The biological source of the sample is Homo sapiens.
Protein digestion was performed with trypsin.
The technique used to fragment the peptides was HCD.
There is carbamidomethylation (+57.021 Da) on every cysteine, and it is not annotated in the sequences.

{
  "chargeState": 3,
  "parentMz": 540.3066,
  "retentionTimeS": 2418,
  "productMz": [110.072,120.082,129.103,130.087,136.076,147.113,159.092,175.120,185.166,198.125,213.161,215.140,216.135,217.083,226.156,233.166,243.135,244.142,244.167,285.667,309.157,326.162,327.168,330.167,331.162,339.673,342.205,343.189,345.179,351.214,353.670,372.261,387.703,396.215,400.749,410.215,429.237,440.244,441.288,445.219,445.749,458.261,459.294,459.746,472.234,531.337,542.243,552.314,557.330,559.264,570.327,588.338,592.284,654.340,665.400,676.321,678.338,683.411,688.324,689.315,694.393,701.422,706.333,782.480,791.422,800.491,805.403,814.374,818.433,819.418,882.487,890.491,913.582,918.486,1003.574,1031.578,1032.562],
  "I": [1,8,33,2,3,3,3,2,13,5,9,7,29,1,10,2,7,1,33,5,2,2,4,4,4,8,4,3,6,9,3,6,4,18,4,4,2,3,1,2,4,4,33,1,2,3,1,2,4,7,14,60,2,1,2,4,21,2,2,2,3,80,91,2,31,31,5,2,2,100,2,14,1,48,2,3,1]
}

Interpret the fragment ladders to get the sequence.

Given a precursor m/z of 540.3066 and a charge of 3+, the neutral mass equals 1617.898 Da.

Reading from the C-terminal end, the y series starts at water plus a proton (19.018):
y1 147.113: +128.095 = K
y2 244.167: +97.054 = P
y3 372.261: +128.094 = K
y4 459.294: +87.033 = S
y5 588.338: +129.044 = E
y6 701.422: +113.084 = L/I
y7 800.491: +99.069 = V
y8 913.582: +113.091 = L/I
Mass difference, last y ion to MH+: 705.32 = a gap, left open

b series | from N-terminus | start H+ (1.007):
b2 343.189: +342.182 = a mass that would fit R + W
b3 472.234: +129.045 = E
b4 559.264: +87.030 = S
b5 706.333: +147.069 = F
b6 819.418: +113.085 = L/I
b7 918.486: +99.068 = V
b8 1031.578: +113.092 = L/I

From these steps alone: [342.182 Da]ESFLVLESKPK. L is written for L/I.

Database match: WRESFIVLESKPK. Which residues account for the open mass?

342.182 = WR (calculated 342.180)
Its calculated mass is 1617.888 Da, and the precursor gives 1617.898.

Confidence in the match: 99%
Ion assignments:
- imm(F), 120.082
- y_1-H2O, 129.103
- y_1-NH3, 130.087
- y_1, 147.113
- imm(W), 159.092
- int. IV-CO, 185.166
- int. SK-H2O, 198.125
- int. IV, 213.161
- int. LE-CO, 215.140
- int. SK, 216.135
- int. ES, 217.083
- y_2-H2O, 226.156
- int. LE, 243.135
- y_2, 244.167
- y_5-H2O++, 285.667
- b_2-NH3, 326.162
- int. ESK-H2O, 327.168
- int. LES, 330.167
- int. VLE, 342.205
- b_2, 343.189
- int. ESK, 345.179
- y_6++, 351.214
- b_5++, 353.670
- y_3, 372.261
- y_7++, 400.749
- b_6++, 410.215
- int. VLES, 429.237
- y_4-H2O, 441.288
- int. LESK, 458.261
- y_4, 459.294
- b_7++, 459.746
- b_3, 472.234
- b_4-NH3, 542.243
- b_4, 559.264
- y_5-H2O, 570.327
- y_5, 588.338
- a_5, 678.338
- y_6-H2O, 683.411
- b_5-H2O, 688.324
- y_6, 701.422
- b_5, 706.333
- y_7-H2O, 782.480
- a_6, 791.422
- y_7, 800.491
- b_6, 819.418
- a_7, 890.491
- y_8, 913.582
- b_7, 918.486
- a_8, 1003.574
- b_8, 1031.578